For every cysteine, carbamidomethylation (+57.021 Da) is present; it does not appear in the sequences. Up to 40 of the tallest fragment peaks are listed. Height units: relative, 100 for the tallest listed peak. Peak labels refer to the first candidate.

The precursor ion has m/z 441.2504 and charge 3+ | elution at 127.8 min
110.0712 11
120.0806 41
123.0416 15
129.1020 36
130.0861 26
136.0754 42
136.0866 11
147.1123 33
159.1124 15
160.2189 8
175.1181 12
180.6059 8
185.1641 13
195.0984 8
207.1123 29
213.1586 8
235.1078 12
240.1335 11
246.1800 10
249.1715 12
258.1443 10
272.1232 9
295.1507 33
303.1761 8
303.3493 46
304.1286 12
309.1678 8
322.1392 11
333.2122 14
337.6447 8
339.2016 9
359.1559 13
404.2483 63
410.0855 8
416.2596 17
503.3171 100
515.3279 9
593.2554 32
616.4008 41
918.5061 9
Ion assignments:
mz,ion
129.10,y1-18
130.09,y1-17
136.08,imm Y
147.11,y1
185.16,internal-IV-28
207.11,a2
213.16,internal-IV
235.11,b2
240.13,internal-ASV-18
246.18,y2
258.14,internal-ASV
272.12,internal-VGD
304.13,b3-18
322.14,b3
333.21,y3
359.16,internal-SVGD
404.25,y4
503.32,y5
593.26,b6
616.40,y6
Peptide call: YASVGDIIVASVK
Match confidence: 0.99
Competing matches: none close
PTMs: none | Calculated mass: 1320.7289 Da | Precursor mass error: +0.3 ppm | Matched intensity: 64% | Cleavages seen: 9 of 12 | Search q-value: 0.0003 | Neutral mass: 1320.729 Da

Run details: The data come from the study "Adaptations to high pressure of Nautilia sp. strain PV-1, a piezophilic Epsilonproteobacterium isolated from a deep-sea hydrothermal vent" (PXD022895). Taxon: Nautilia sp. PV-1. Sample conditions: strain: PV-1; material: cells; genome: NZ_CP026530. The proteins had been digested by trypsin. MS instrument: Q Exactive HF.